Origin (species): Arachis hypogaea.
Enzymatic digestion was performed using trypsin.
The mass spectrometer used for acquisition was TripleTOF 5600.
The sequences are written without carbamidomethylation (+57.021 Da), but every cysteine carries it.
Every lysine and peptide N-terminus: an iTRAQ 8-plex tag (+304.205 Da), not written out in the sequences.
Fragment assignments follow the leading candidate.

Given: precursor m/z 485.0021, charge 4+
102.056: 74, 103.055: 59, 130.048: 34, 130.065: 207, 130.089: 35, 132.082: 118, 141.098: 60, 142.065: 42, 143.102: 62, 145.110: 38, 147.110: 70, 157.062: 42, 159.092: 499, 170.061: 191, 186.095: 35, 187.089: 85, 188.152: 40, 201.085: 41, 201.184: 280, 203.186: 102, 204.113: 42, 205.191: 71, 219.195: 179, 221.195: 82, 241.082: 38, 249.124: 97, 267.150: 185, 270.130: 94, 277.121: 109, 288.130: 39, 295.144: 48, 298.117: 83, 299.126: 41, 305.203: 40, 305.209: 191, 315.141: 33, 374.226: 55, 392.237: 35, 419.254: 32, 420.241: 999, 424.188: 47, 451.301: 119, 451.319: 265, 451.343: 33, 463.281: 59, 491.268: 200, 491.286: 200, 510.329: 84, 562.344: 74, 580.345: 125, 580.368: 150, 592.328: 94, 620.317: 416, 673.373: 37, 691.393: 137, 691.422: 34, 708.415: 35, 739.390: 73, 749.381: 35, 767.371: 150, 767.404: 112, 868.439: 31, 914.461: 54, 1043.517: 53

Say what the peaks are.
451.319: y1 +K, 580.368: y2 +E, 708.415: y3 +Q, 420.241: b1 +D, 491.268: b2 +A, 620.317: b3 +E, 914.461: b5 +FF, 1043.517: b6 +E, 562.344: y2-H2O, 691.393: y3-NH3, 749.381: b4-H2O, 392.237: a1, 463.281: a2, 592.328: a3, 249.124: internal-EF-CO, 267.150: internal-FF-CO, 277.121: internal-EF, 295.144: internal-FF, 424.188: internal-EFF, 102.056: Imm-E, 159.092: Imm-W

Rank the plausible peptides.
DAEFFEWQEK
P(correct): 0.99

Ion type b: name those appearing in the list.
b1, b2, b3, b5 and b6.

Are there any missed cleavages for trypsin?
Missed cleavages: none.

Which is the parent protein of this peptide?
3-dehydroquinate synthase, chloroplastic (Ahy_Scaffold1g107126, A0A444WUN5), residues 271 to 280.

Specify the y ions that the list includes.
y1, y2 and y3.